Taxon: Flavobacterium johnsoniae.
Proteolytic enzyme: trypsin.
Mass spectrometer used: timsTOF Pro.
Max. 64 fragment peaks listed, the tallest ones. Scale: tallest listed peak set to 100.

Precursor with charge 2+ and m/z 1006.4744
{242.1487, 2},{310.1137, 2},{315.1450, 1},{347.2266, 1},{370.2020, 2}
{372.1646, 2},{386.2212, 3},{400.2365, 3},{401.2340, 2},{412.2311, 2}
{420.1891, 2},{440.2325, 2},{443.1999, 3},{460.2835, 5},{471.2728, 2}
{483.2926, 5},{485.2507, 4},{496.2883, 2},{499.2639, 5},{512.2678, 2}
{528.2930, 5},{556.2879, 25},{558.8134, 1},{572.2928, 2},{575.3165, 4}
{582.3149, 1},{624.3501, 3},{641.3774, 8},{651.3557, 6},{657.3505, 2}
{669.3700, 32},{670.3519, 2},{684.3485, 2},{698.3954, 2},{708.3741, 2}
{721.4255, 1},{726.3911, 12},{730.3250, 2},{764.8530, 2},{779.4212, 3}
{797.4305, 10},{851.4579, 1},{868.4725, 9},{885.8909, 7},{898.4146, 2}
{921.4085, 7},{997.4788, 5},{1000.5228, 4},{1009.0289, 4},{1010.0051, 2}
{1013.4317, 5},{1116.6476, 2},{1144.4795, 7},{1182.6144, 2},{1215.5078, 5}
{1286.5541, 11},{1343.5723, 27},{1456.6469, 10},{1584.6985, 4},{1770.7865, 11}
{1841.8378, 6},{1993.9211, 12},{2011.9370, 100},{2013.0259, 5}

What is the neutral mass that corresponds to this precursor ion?
It comes to 2010.934 Da, via (m/z − 1.00728) × 2.

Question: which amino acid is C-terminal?
R, that is, arginine.

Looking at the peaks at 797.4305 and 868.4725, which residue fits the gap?
The spacing comes out at 71.0420. That corresponds to alanine (A), residue mass 71.0371.

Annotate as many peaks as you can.
2011.9370 precursor | 669.3700 b7 | 1343.5723 y12 | 556.2879 b6 | 726.3911 b8 | 1286.5541 y11 | 1770.7865 y16 | 1456.6469 y13 | 797.4305 b9 | 868.4725 b10 | 641.3774 a7 | 885.8909 y16++ | 921.4085 y17++ | 1144.4795 y9 | 1841.8378 y17 | 651.3557 b7-H2O | 528.2930 a6 | 1013.4317 y8 | 1215.5078 y10 | 460.2835 y4 | 997.4788 precursor-H2O++ | 575.3165 y5 | 485.2507 b5 | 1584.6985 y15 | 779.4212 b9-H2O | 242.1487 b3 | 898.4146 y7 | 698.3954 a8 | 708.3741 b8-H2O | 315.1450 int AWG

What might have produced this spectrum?
GIAWGAIGAAMDC(+57.02)YDTALR
Estimated confidence: confident